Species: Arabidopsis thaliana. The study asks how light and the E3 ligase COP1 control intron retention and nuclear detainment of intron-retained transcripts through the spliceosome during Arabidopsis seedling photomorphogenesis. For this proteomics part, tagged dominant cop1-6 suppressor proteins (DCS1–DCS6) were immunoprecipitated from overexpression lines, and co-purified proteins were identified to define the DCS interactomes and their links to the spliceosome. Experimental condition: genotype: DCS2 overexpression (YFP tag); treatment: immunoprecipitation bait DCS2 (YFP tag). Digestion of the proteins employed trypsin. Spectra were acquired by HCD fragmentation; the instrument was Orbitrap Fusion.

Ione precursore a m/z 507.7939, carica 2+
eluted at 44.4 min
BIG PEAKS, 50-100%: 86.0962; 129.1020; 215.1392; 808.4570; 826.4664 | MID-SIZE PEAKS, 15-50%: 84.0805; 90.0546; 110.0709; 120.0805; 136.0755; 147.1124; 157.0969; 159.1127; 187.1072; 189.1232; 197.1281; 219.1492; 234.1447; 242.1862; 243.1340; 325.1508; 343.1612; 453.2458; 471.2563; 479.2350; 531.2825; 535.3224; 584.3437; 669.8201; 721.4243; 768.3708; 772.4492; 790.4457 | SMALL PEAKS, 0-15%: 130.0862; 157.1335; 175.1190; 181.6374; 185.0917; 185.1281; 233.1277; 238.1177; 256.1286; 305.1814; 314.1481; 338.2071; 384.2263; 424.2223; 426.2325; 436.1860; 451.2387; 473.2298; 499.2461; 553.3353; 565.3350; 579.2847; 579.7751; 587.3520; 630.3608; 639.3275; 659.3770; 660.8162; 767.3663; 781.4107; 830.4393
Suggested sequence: ELLKPSASVA
Assignment confidence: confident
Next best: nothing close
Elemental formula: C45H79N11O15; Monoisotopic mass: 1013.5757 Da; Explained intensity: 37%; Precursor neutral mass: 1013.573 Da; Cleavage: one end was not made by the enzyme; Order not shown by the fragments: E1-L2, P5-S8
Peaks accounted for:
84.0805 immonium K-NH3
86.0962 immonium L/I
90.0546 y(1)
189.1232 y(2)
215.1392 a(2)
238.1177 PSA-H2O internal
243.1340 b(2)
256.1286 PSA internal
338.2071 b(3)-H2O
343.1612 PSAS internal
384.2263 KPSA internal
531.2825 y(6)
659.3770 y(7)
721.4243 b(7)-H2O
772.4492 y(8)
808.4570 b(8)-H2O
826.4664 b(8)